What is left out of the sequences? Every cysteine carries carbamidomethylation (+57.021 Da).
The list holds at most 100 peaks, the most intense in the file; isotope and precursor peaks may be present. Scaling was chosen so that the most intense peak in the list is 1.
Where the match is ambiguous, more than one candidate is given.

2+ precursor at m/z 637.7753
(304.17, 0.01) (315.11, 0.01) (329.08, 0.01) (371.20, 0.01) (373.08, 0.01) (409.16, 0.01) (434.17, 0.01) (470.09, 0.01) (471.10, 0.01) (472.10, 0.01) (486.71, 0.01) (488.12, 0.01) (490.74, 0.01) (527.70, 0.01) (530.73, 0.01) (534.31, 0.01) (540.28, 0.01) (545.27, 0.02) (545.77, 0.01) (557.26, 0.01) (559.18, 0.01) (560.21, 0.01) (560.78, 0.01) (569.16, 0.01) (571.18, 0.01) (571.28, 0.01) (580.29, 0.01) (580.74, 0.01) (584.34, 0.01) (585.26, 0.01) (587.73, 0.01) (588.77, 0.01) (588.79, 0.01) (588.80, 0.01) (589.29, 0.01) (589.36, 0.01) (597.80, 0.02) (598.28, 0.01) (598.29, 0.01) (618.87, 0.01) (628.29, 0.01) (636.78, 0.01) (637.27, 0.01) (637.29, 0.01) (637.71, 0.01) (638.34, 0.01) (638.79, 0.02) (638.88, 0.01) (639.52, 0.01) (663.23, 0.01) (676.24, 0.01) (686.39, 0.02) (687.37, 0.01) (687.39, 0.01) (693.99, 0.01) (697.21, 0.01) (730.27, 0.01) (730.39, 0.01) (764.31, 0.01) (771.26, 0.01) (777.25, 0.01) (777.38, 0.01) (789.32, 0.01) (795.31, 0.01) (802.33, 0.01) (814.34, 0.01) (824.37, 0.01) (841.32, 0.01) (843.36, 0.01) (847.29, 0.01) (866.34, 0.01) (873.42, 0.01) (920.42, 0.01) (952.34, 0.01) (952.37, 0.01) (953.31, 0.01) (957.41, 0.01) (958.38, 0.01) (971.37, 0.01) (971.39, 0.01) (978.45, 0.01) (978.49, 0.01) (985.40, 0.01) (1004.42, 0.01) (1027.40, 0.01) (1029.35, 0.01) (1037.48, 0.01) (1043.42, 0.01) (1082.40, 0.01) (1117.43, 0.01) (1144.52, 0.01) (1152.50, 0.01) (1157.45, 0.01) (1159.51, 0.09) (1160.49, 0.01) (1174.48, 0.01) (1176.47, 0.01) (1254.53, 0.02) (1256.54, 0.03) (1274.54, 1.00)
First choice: DVRDY(+79.97)LEER (fairly high, 90%)
Elemental formula: C50H80N15O22P | Theoretical neutral mass: 1273.5340 Da | Mass error: +1.6 ppm | Share of listed intensity explained: 65% | Organism: Homo sapiens | Residues the ladder does not order: Y5-E7, E8-R9
Fragment annotation:
y2 304.17
y5 789.32
y7^2+ 530.73
y8 1159.51
b3 371.20
b7 971.39
y7-17 1043.42
b8-18 1082.40
prec-98^2+ 588.79
prec 1274.54

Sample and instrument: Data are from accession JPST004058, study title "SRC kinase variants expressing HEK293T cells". Origin (species): Homo sapiens. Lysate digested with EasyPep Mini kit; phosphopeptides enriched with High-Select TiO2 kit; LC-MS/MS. Conditions of this sample: strain: HEK293T; material: cell lysate; extract: TiO2 phosphopeptide enrichment. The digesting enzyme was trypsin.